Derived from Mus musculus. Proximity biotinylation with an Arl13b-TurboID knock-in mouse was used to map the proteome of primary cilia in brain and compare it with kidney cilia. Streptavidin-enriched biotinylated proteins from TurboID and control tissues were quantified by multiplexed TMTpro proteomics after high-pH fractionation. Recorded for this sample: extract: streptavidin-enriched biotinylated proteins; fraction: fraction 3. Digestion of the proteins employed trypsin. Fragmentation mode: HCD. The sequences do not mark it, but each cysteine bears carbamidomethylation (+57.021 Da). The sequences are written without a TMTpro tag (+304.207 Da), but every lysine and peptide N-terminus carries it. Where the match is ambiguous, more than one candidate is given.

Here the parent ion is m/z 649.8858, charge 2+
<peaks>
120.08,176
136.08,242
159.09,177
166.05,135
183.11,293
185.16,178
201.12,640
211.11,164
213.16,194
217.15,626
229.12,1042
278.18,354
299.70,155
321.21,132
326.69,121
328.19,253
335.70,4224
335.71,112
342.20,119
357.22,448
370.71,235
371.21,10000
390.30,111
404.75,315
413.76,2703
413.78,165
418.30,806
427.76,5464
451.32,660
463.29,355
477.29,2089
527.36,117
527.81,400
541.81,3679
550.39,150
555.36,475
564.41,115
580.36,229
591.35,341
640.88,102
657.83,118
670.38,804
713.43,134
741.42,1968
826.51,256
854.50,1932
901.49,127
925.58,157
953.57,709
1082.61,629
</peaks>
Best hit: LHDAIVEVV
Confidence: 99%
Modifications: only the fixed ones; Error: +0.3 ppm; Bonds covered: 8 of 8; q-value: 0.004; Specificity: one end was not made by the enzyme
Fragment assignments:
371.21 → b4++
427.76 → b5++
541.81 → b7++
477.29 → b6++
741.42 → b4
854.50 → b5
229.12 → VE internal
418.30 → b1
670.38 → b3
953.57 → b6
201.12 → VE-CO internal
1082.61 → b7
217.15 → y2
555.36 → b2
591.35 → b8++
826.51 → a5
328.19 → y3-H2O
213.16 → IV internal
185.16 → IV-CO internal
211.11 → VE-H2O internal
925.58 → a6
713.43 → a4
342.20 → IVE internal
527.36 → a2
390.30 → a1
640.88 → parent-H2O++